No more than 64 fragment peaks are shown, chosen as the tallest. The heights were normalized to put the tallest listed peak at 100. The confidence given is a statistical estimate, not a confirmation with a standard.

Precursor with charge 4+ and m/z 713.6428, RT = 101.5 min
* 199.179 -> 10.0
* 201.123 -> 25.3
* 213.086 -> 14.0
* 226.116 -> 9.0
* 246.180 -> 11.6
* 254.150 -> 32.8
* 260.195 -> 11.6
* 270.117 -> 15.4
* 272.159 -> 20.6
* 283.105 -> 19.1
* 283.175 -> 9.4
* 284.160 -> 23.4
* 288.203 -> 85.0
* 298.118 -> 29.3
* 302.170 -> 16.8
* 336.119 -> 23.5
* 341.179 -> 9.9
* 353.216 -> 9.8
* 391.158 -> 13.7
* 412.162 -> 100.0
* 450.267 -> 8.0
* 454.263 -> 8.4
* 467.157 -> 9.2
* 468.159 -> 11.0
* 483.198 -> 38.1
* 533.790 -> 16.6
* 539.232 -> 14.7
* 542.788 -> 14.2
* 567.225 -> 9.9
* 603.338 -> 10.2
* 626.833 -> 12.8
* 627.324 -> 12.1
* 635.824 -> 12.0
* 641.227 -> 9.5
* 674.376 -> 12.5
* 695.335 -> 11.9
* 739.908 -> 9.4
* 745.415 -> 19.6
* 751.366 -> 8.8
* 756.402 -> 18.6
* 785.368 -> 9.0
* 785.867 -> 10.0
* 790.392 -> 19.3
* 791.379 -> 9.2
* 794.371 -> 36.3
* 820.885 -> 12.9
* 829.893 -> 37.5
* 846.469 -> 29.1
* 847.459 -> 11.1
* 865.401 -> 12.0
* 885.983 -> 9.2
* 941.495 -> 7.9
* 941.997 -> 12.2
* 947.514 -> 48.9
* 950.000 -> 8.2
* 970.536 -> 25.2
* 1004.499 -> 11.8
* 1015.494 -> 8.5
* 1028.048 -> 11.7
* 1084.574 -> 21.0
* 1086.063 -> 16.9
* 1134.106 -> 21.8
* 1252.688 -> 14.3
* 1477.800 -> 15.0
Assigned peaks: 260.195 = y2, 970.536 = y8, 1252.688 = y10, 1477.800 = y12, 885.983 = y15^2, 950.000 = y16^2, 1028.048 = y18^2, 1134.106 = y20^2, 756.402 = y20^3, 272.159 = b3, 941.495 = b18^2, 254.150 = b3-H2O, 353.216 = b4-H2O, 454.263 = b5-H2O, 941.997 = b18^2 isotope
Candidates, best first:
  AVTVTIPDGVQGVHPQPK(cam)PGWQLEIK: 0.40
Measured neutral mass: 2850.542 Da

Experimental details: The sample under study is from Cupriavidus metallidurans CH34. Sample details: medium: Tris-buffered mineral salt medium with sodium gluconate. Proteins were proteolysed with trypsin. Fragmentation: HCD; instrument: Orbitrap Exploris 480.